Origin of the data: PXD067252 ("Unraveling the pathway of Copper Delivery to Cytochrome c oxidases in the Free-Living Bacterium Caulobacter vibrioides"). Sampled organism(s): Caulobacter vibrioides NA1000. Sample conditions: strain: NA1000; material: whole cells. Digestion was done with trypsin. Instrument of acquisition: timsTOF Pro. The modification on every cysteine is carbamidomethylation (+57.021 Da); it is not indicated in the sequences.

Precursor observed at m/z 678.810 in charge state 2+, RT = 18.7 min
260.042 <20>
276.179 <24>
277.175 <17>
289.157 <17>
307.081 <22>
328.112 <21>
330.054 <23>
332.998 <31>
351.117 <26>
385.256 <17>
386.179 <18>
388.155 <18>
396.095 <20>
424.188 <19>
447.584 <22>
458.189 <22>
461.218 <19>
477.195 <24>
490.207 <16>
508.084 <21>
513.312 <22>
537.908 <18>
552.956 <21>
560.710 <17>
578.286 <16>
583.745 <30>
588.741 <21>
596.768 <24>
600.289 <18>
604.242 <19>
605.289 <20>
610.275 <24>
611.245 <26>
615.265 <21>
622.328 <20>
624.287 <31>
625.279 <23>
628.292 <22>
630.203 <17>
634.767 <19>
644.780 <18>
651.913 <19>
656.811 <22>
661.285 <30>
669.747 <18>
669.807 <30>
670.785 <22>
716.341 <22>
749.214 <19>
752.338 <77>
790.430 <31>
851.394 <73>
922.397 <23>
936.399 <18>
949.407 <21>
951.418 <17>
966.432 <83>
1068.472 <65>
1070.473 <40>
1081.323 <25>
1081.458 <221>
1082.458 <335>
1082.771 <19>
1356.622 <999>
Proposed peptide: FKDDVQYGDNR, probability 99%
Monoisotopic mass: 1355.6106 Da
Share of listed intensity explained: 55%
Bond coverage: 6 of 10
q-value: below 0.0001
Source protein: TonB dependent receptor (CCNA_03615, A0A0H3CDK2)
Organism: Caulobacter vibrioides
Neutral mass: 1355.605 Da
Stretches of unproven order: F1-K2, Q6-Y7, G8-D9, N10-R11
Fragment assignments:
289.157,y2
461.218,y4
752.338,y6
851.394,y7
966.432,y8
1081.458,y9
605.289,b5
1068.472,b9
386.179,y3-H2O
949.407,y8-NH3
596.768,y10-NH3++
936.399,b8-NH3
669.807,p-H2O++
1356.622,p
458.189,internal-DDVQ